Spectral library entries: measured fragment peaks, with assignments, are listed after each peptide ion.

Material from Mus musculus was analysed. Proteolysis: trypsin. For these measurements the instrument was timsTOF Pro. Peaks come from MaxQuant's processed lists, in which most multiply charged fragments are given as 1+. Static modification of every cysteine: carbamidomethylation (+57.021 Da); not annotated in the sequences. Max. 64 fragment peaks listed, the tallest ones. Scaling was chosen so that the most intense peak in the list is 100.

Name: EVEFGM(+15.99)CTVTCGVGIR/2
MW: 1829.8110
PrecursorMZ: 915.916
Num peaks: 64
223.102 9
232.106 8
286.117 8
334.134 10
345.219 7 y3
352.132 8 FGM(+15.99) internal
352.145 7
365.097 7
405.181 7
409.120 9 M(+15.99)CT internal
447.234 10
463.159 19
466.143 9 GM(+15.99)CT internal
480.190 8
486.173 14
501.307 13 y5
532.204 11
540.277 7
618.289 7
631.806 7
632.242 11
633.291 10
635.293 9 y11++
635.780 8
661.347 19 y6
664.341 7
677.835 8
706.235 10
709.288 12 b6
711.283 12
724.233 8
726.309 15
727.808 11
737.330 46 y13++
740.269 10
762.391 100 y7
781.266 7
796.304 9
804.698 10
805.321 9 b7-CH4SO
821.365 7
828.718 11
832.423 8
861.455 11 y8
862.457 15
875.391 16
885.132 8
897.403 8
899.899 11
903.398 7
938.440 13
962.510 38 y9
974.375 7
1025.402 13
1031.873 8
1088.391 7
1122.533 23 y10
1124.549 7
1129.450 10
1205.554 9
1326.602 28 y12
1456.644 12 y13-NH3
1538.719 15
1603.707 37
P(correct): 99%

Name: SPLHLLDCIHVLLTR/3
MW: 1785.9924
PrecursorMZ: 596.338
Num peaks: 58
251.147 9
365.229 2
369.730 8 y6++
407.238 5
454.738 6
458.757 4
473.100 4
477.321 4 LHLL internal
497.283 8 y8-H2O++
502.331 16 y4
528.332 6
534.826 2
534.968 7
563.800 9 y9++
569.317 8
573.780 6
590.665 8 precursor-NH3+++
599.831 7
600.804 9
601.406 17 y5
620.265 8
620.357 5 y10++
621.343 6
626.385 6
643.339 8 b11++
662.396 4
667.896 5 y11-H2O++
676.886 20 y11++
689.413 4
709.401 2
712.885 5
737.403 6
738.459 17 y6
745.418 45 y12++
750.422 3
768.441 3
776.441 2 b7
777.451 5
802.478 17
808.475 4
850.375 4
871.512 3
872.424 5
909.479 5
934.522 4
937.450 6
938.451 8
938.524 3
958.526 3
1011.581 12 y8
1031.563 5
1048.576 4
1051.563 7
1099.562 3
1127.598 11
1187.619 4
1240.703 2
1787.007 100 precursor
P(correct): 99%